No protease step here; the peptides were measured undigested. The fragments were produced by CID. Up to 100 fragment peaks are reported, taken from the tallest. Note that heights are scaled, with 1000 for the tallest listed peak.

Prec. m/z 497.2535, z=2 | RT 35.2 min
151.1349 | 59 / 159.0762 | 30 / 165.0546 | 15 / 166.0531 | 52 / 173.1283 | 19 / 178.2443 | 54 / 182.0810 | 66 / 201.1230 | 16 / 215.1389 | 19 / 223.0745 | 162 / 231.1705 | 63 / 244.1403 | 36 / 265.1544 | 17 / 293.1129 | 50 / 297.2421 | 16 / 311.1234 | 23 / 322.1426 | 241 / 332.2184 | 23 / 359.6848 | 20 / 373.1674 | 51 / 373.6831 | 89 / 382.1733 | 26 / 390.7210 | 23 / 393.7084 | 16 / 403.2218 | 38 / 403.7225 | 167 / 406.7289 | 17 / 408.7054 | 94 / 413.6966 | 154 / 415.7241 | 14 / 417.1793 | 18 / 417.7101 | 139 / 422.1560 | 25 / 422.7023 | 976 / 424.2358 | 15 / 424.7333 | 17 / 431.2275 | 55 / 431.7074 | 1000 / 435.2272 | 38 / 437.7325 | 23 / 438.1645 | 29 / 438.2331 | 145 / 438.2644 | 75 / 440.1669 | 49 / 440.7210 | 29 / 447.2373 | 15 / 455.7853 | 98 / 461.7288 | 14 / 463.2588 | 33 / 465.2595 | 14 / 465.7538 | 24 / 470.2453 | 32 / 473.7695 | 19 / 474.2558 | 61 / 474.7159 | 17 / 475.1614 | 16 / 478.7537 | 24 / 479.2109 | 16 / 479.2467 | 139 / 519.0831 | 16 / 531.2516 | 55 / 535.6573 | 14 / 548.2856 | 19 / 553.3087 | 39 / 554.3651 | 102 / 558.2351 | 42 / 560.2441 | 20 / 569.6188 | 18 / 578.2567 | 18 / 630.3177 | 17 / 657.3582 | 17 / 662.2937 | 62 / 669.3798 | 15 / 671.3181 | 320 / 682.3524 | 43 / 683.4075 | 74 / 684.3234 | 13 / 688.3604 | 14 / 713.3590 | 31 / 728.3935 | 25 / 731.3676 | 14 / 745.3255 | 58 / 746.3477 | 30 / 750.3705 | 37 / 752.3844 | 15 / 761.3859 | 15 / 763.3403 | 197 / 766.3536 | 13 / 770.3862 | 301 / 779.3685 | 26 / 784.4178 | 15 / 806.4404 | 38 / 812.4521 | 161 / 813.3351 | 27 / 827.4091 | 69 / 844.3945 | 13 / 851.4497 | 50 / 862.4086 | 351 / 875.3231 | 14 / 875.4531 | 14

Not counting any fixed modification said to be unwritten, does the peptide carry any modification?
No, there is none to report.

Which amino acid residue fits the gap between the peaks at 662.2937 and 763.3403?
The residue matching the gap of 101.0466 is threonine (T), residue mass 101.0477.

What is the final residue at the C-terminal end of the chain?
Residue: leucine or isoleucine (L/I).

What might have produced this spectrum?
SRTGEMTVL - 0.98

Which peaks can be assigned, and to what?
231.1705 y2+ +VL, 332.2184 y3+ +T, 463.2588 y4+ +M, 750.3705 y7+ +TGE, 244.1403 b2+ +SR, 531.2516 b5+ +TGE, 662.2937 b6+ +M, 763.3403 b7+ +T, 382.1733 b7++, 862.4086 b8+ +V, 431.7074 b8++, 745.3255 b7-H2O+, 373.1674 b7-H2O++, 844.3945 b8-H2O+, 422.7023 b8-H2O++, 159.0762 TG internal, 173.1283 TV-CO internal, 201.1230 TV internal
Likely interfering peptide: AAAKVLEEY/2 at m/z 497.26, with 182.0810 y1+, 311.1234 y2+, 440.1669 y3+, 554.3651 b6+, 683.4075 b7+, 812.4521 b8+, 851.4497 y7+